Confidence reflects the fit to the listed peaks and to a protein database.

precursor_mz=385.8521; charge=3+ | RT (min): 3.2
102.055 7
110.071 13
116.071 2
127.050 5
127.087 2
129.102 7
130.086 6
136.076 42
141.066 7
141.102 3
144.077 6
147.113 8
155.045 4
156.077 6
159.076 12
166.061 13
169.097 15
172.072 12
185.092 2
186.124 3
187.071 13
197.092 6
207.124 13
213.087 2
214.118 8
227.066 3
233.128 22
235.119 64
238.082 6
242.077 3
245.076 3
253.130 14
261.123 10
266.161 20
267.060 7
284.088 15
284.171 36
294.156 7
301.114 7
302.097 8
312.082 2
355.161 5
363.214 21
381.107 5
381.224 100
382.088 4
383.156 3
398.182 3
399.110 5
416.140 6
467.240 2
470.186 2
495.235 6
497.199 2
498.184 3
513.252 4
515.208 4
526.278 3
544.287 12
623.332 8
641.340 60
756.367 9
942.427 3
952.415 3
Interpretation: VNGEDPYPHK
Assignment confidence: 99%
Calculated mass: 1154.5356 Da
Explained intensity: 83%
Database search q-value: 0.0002
Neutral mass: 1154.534 Da
Residues whose order the peaks leave open: V1-N2, G3-E4
Peak labels:
102.055 7 imm(E)
110.071 13 imm(H)
116.071 2 unassigned
127.050 5 unassigned
127.087 2 unassigned
129.102 7 y1-H2O
130.086 6 y1-NH3
136.076 42 imm(Y)
141.066 7 unassigned
141.102 3 unassigned
144.077 6 int. NG-CO
147.113 8 y1
155.045 4 unassigned
156.077 6 unassigned
159.076 12 int. GE-CO
166.061 13 unassigned
169.097 15 unassigned
172.072 12 int. NG
185.092 2 int. DP-CO
186.124 3 a2
187.071 13 int. GE
197.092 6 b2-NH3
207.124 13 int. PH-CO
213.087 2 int. DP
214.118 8 b2
227.066 3 int. ED-H2O
233.128 22 int. PY-CO
235.119 64 int. PH
238.082 6 unassigned
242.077 3 unassigned
245.076 3 int. ED
253.130 14 b3-H2O
261.123 10 int. PY
266.161 20 y2-H2O
267.060 7 unassigned
284.088 15 int. GED-H2O
284.171 36 y2
294.156 7 unassigned
301.114 7 int. NGE
302.097 8 int. GED
312.082 2 unassigned
355.161 5 unassigned
363.214 21 y3-H2O
381.107 5 unassigned
381.224 100 y3
382.088 4 unassigned
383.156 3 b4-NH3
398.182 3 int. YPH
399.110 5 unassigned
416.140 6 int. NGED
467.240 2 unassigned
470.186 2 unassigned
495.235 6 int. PYPH
497.199 2 b5-H2O
498.184 3 b5-NH3
513.252 4 unassigned
515.208 4 b5
526.278 3 y4-H2O
544.287 12 y4
623.332 8 unassigned
641.340 60 y5
756.367 9 y6
942.427 3 y8
952.415 3 unassigned

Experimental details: Recorded for this sample: material: cells. Protease: trypsin. The measurements were made on Orbitrap Fusion Lumos.